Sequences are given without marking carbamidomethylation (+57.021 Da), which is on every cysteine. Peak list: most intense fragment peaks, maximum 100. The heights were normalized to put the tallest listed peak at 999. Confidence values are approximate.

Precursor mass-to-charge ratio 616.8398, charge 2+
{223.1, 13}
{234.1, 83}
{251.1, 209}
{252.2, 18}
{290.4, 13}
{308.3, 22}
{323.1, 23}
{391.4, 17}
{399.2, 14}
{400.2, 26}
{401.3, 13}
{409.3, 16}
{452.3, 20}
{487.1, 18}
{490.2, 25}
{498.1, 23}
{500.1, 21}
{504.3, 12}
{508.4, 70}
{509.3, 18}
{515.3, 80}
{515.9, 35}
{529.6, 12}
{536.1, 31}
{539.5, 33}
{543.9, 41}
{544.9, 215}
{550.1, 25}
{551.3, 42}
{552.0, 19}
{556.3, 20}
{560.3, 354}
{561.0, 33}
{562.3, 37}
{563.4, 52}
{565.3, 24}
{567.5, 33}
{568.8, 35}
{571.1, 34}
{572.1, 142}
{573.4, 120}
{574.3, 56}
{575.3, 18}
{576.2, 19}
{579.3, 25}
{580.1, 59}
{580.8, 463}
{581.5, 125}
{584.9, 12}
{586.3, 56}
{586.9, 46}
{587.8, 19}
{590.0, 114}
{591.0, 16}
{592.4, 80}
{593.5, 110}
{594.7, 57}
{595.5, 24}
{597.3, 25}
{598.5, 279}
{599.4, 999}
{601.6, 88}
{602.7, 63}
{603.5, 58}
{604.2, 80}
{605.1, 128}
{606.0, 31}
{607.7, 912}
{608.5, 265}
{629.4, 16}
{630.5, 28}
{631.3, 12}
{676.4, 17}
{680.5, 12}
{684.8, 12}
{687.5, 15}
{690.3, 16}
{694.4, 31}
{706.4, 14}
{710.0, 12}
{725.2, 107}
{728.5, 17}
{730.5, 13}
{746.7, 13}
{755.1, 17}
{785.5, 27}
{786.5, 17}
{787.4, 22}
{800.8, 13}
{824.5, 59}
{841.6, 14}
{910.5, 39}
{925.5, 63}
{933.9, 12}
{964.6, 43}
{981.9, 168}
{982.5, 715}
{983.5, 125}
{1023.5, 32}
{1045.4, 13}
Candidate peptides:
1) IHGTVWSEIGK(+6.02) | 0.99
Modified residues: a heavy SILAC label on K11 | Molecular formula: C50[13C]6H87N15O16 | Theoretical neutral mass: 1231.6657 Da | Precursor error: -0.5 ppm | Explained intensity: 35% | Cleavages seen: 9 of 10 | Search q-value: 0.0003 | Source protein: Cytochrome P450 20A1 (Cyp20a1, Q8BKE6) | Taxon: Mus musculus
Peak annotations:
prec-H2O++	607.7
y9	982.5
y10++	560.3
b2	251.1
y9 isotope	983.5
b2-NH3	234.1
b5	508.4
y8	925.5
y7	824.5
b8	910.5
b9	1023.5
b6	694.4
b5-H2O	490.2
y3	323.1
b3	308.3
y4	452.3
b5 isotope	509.3

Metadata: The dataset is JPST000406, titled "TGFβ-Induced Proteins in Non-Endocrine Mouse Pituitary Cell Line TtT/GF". The specimen is from Mus musculus. Experimental condition: strain: TtT/GF; material: cultured cells; silac mix: vehicle (light) and SB431542 TGFβ receptor I inhibitor (heavy); fraction: fraction 15. Digestion of the proteins employed trypsin. Spectra from LTQ Orbitrap. Expect fragment mass errors of up to 0.5 m/z.